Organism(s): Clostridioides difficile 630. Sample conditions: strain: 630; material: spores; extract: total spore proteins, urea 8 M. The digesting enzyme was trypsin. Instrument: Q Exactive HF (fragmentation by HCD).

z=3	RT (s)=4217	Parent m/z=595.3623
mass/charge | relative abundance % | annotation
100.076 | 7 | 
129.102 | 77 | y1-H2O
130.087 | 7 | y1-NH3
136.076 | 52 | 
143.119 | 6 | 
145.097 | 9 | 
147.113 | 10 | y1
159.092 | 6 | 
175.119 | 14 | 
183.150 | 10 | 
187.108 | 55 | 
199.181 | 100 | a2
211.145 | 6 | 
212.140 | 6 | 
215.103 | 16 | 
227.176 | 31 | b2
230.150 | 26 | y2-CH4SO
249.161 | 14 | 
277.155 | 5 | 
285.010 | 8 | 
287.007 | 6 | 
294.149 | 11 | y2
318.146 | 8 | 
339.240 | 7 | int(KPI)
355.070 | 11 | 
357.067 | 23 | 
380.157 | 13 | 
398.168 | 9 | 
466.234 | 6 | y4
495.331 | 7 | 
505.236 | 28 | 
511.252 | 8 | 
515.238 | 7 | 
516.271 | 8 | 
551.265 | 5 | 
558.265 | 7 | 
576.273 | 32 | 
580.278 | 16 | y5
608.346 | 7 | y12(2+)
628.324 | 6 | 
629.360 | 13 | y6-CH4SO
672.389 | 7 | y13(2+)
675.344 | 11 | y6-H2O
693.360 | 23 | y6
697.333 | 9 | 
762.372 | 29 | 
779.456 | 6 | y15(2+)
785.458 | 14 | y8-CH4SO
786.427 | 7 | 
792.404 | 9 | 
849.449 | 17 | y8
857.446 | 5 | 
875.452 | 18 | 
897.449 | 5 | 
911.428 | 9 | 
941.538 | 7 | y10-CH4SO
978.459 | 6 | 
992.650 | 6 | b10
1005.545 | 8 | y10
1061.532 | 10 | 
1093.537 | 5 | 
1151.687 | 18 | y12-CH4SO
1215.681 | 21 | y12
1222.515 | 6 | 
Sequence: LIITKPIGVGVLNTAM(ox)K, probability 0.99
Formula: C81H146N20O22S | Calculated mass: 1783.0641 Da | Precursor error: +0.5 ppm | Cleavages seen: 11 of 16 | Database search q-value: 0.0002 | Protein: Selenide, water dikinase (selD, Q182I1) | Position in protein: 173-189 | Precursor neutral mass: 1783.065 Da | Residues whose order the peaks leave open: I3-T4, P6-I7, G8-V9, T14-A15